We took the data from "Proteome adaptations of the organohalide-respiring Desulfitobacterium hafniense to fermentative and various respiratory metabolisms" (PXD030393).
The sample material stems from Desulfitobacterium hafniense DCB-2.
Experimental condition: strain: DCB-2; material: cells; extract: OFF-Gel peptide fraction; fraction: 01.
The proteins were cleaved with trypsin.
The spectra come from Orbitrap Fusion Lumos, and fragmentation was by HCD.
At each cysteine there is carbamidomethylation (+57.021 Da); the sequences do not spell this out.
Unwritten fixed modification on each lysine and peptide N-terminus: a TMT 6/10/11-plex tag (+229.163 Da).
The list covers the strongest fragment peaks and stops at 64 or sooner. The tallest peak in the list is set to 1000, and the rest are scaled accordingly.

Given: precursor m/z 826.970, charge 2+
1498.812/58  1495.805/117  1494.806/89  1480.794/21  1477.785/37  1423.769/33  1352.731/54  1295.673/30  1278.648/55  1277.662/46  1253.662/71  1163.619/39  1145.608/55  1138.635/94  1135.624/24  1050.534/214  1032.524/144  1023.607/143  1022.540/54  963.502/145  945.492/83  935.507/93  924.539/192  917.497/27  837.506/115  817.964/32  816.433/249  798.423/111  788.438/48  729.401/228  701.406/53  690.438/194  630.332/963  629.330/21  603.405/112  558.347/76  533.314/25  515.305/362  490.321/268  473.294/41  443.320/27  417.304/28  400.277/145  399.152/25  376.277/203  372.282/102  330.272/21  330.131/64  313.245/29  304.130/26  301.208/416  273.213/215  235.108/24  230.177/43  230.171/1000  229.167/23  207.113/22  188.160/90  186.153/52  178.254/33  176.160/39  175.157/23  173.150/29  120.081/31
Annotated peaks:
ion	m/z
y1 +K	376.277
y2 +N	490.321
y3 +I	603.405
y4 +S	690.438
y5 +F	837.506
y6 +S	924.539
y7 +V	1023.607
y8 +D	1138.635
y9 +D	1253.662
y10 +V	1352.731
b1 +A	301.208
b2 +V	400.277
b3 +D	515.305
b4 +D	630.332
b5 +V	729.401
b6 +S	816.433
b7 +F	963.502
b8 +S	1050.534
b9 +I	1163.619
b10 +N	1277.662
y2-NH3	473.294
b6-H2O	798.423
b7-H2O	945.492
b8-H2O	1032.524
b9-H2O	1145.608
a1	273.213
a2	372.282
a5	701.406
a6	788.438
a7	935.507
a8	1022.540
a9	1135.624
prec-H2O 2+	817.964
internal SF-CO	207.113
internal SF	235.108
internal VDD	330.131
immonium F	120.081
whole tag	230.171
ID: AVDDVSFSINK
P(correct): 0.99
Modified residues: only the fixed ones; Molecular formula: C68[13C]8H123N15[15N]2O23; Theoretical neutral mass: 1651.9187 Da; Bond coverage: 10 of 10; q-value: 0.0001; Protein match: Oligopeptide/dipeptide ABC transporter, ATPase subunit (Dhaf_3017, B8FZX9); Residues: 32-42; Protein's organism: Desulfitobacterium hafniense; Order taken from the database: none